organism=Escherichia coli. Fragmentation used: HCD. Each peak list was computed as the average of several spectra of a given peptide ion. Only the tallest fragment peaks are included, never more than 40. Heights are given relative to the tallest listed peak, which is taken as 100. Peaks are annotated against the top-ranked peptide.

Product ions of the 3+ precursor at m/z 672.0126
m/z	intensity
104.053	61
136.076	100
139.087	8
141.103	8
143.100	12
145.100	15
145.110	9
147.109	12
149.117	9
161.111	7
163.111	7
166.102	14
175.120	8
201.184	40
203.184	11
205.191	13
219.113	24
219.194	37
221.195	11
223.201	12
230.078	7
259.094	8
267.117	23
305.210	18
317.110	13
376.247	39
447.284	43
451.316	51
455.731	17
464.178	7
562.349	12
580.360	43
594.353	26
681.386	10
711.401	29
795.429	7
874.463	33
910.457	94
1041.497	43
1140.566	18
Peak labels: immonium M 104.05; immonium Y 136.08; internal-AF 219.11; internal-ND 230.08; intact tag 305.21; internal-SND 317.11; b1 376.25; b2 447.28; y1 451.32; internal-FSND 464.18; y2-H2O 562.35; y2 580.36; b3 594.35; b4 681.39; y3 711.40; b5 795.43; y4 874.46; b6 910.46; b7 1041.50; b8 1140.57
ID: [iTRAQ8plex]-AAFSNDMVYMEK[iTRAQ8plex] (confidence 0.99)
Mods: an iTRAQ 8-plex tag on the N-terminus and an iTRAQ 8-plex tag on K12; Matched intensity: 71%; Protein: Biotin carboxylase (accC, P24182); Location: 191-202; Taxon: Escherichia coli; Order not fixed by the main ion series: none